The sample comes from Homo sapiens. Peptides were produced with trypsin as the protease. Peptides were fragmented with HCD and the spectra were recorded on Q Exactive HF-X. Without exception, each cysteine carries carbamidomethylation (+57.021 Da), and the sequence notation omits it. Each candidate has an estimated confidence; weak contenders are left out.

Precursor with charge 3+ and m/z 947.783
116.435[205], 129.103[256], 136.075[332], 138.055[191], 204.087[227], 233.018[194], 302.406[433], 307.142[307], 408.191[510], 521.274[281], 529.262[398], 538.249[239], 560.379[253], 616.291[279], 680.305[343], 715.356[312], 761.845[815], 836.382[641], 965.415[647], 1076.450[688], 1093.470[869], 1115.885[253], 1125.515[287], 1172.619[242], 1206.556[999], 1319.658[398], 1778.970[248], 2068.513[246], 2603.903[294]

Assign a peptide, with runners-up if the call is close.
  DGEKVSVLCQENYLIQEGEEITCK [0.99]

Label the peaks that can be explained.
129.103 [y(1)-18] | 136.075 [Y immonium] | 307.142 [y(2)] | 408.191 [y(3)] | 521.274 [y(4)] | 529.262 [b(5)] | 538.249 [y(9)-18^2+] | 616.291 [b(6)] | 680.305 [b(12)^2+] | 715.356 [b(7)] | 761.845 [b(13)^2+] | 836.382 [y(7)] | 965.415 [y(8)] | 1076.450 [y(9)-17] | 1093.470 [y(9)] | 1206.556 [y(10)] | 1319.658 [y(11)]

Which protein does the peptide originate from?
Complement factor H (CFH, P08603), residues 831 to 854.

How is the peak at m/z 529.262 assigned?
The annotation at m/z 529.262 is b(5), which stands for the first 5 residues (DGEKV), charge 1+.